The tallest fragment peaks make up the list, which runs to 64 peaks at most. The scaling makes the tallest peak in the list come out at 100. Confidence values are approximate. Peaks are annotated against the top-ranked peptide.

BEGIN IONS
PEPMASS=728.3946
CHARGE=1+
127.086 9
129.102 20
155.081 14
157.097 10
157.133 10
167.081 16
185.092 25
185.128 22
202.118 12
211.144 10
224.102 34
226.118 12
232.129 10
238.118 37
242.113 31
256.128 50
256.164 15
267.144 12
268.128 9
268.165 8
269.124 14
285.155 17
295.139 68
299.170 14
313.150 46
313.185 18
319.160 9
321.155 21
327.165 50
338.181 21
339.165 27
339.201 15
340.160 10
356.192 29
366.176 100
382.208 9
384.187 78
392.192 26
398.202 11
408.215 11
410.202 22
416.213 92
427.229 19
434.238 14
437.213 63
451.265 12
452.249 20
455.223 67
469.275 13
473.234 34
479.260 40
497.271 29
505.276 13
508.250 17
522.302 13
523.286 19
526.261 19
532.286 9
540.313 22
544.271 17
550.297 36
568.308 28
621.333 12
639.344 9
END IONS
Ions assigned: 416.21 [y5], 455.22 [y6-H2O], 256.13 [internal PSA], 327.17 [internal PSAA], 313.15 [internal AGPS], 479.26 [b6-H2O], 238.12 [internal PSA-H2O], 550.30 [b7-H2O], 473.23 [y6], 224.10 [internal GPS-H2O], 242.11 [internal GPS], 497.27 [b6], 568.31 [b7], 185.13 [b2], 540.31 [a7], 526.26 [y7-H2O], 313.19 [b4], 544.27 [y7], 256.16 [b3], 469.28 [a6], 621.33 [b8-H2O], 226.12 [internal AGP], 398.20 [y5-H2O], 157.13 [a2], 232.13 [y3], 319.16 [y4], 639.34 [b8]
Likeliest peptide: LAAGPSAAA (99%)
Modifications: none
Formula: C31H53N9O11
Error: +1.2 ppm
Explained intensity: 48%
From protein: Nuclear pore membrane glycoprotein 210 (NUP210, Q8TEM1)

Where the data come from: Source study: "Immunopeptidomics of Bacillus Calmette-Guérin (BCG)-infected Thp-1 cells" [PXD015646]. Undigested sample; no protease applied. Spectrometer: Orbitrap Fusion Lumos.